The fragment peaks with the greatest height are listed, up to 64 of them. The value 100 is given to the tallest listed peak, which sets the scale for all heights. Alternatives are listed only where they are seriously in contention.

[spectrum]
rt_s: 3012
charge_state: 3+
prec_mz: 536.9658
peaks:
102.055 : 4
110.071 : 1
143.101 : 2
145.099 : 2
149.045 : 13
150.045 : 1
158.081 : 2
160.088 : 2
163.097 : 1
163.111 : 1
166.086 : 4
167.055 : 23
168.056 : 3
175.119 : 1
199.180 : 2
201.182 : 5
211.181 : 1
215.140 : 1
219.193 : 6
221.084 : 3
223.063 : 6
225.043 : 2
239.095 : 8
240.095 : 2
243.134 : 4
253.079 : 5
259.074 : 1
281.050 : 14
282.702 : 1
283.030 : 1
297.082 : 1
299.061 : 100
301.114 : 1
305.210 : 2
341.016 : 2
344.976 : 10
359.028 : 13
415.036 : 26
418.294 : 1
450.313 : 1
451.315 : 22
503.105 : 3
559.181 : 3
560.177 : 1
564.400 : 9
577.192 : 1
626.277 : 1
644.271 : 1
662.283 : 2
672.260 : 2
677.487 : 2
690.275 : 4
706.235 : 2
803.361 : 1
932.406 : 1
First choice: EM(ox)QDGILELIK(itraq8) [confident, 99%]
PTMs: oxidation on M2 and an iTRAQ 8-plex tag on K11; Calculated mass: 1607.8747 Da; Neutral mass: 1607.876 Da
Labelled peaks: 451.315 = y1 | 564.400 = y2 | 282.702 = y2^2 | 677.487 = y3 | 577.192 = b5 | 690.275 = b6 | 803.361 = b7 | 932.406 = b8 | 259.074 = b2-18 | 559.181 = b5-18 | 626.277 = b6-64 | 672.260 = b6-18 | 102.055 = a1 | 662.283 = a6 | 305.210 = whole tag

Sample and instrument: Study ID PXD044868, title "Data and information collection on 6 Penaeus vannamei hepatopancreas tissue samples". Sample: Penaeus vannamei. Conditions of this sample: material: hepatopancreas; treatment: white spot syndrome virus infection; time: 12 h post infection. Peptides were generated by digestion with trypsin. The peptides were measured on Q Exactive HF.